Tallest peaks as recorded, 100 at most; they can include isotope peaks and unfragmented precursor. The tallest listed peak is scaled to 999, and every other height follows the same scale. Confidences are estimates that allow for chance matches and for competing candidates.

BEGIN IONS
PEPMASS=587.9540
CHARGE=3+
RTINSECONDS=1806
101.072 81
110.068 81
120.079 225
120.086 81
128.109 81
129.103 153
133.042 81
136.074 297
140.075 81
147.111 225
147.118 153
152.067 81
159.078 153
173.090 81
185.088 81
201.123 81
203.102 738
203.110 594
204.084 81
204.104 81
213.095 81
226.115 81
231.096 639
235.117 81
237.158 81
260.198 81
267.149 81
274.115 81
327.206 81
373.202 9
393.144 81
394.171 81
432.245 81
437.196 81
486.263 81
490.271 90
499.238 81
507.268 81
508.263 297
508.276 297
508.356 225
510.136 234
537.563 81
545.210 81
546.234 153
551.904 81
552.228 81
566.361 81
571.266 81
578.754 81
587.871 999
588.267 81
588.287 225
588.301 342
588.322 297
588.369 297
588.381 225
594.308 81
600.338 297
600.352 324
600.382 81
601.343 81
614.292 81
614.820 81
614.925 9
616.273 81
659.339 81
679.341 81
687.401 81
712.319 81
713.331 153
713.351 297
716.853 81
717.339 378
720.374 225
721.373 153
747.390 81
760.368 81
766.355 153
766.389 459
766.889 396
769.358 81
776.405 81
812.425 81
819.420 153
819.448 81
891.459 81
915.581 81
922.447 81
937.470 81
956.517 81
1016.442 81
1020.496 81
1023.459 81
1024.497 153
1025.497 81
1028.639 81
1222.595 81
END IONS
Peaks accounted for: imm. Q at 101.07, imm. F at 120.08, y1-H2O at 129.10, imm. Y at 136.07, y1 at 147.11, a2 at 203.10, a2 M+1 at 204.10, b2-H2O at 213.10, b2 at 231.10, y4-H2O at 490.27, y9^2 at 507.27, y4 at 508.28, y10^2 at 571.27, y11^2 at 614.82, y12-H2O^2 at 679.34, y13^2 at 716.85, y6 at 720.37, y6 M+1 at 721.37, y14^2 at 766.39, y14^2 M+1 at 766.89, y7 at 819.42, y8 at 956.52, b10-H2O at 1024.50, b10-H2O M+1 at 1025.50
Top hit: TEVGFSQGHVPDPTYK, 99%
Molecular formula: C79H116N20O26
Error: +1.8 ppm
Explained intensity: 33%

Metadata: This one is from Vitis vinifera. Cleaved with trypsin. Measurements were performed with TripleTOF 6600 as the instrument.